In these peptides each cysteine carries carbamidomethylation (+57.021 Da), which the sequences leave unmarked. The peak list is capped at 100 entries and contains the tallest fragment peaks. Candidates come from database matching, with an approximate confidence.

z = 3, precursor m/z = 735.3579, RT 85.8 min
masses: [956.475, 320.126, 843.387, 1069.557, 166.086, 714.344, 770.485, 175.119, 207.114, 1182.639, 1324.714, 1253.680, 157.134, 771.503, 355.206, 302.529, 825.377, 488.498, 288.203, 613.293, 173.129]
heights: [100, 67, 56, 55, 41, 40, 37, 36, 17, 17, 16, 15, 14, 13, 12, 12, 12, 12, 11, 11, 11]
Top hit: DGFVM(+15.99)GEGAAALILETEEHAK
Reliability: 0.99
Mass error: +2.3 ppm
Bond coverage: 10 of 20
Measured neutral mass: 2203.052 Da
What each peak is:
320.126  b3
355.206  y3
613.293  y5
714.344  y6
825.377  y7-H2O
843.387  y7
956.475  y8
1069.557  y9
1182.639  y10
1253.680  y11
1324.714  y12

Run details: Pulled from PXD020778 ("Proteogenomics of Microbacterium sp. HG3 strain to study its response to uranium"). The sample analysed here came from Microbacterium sp. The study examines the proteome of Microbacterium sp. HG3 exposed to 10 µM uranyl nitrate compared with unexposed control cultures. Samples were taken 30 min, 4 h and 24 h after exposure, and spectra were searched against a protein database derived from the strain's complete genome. Sample details: strain: HG3. Proteins were cut into peptides with trypsin. Measurements were performed with Q Exactive HF as the instrument.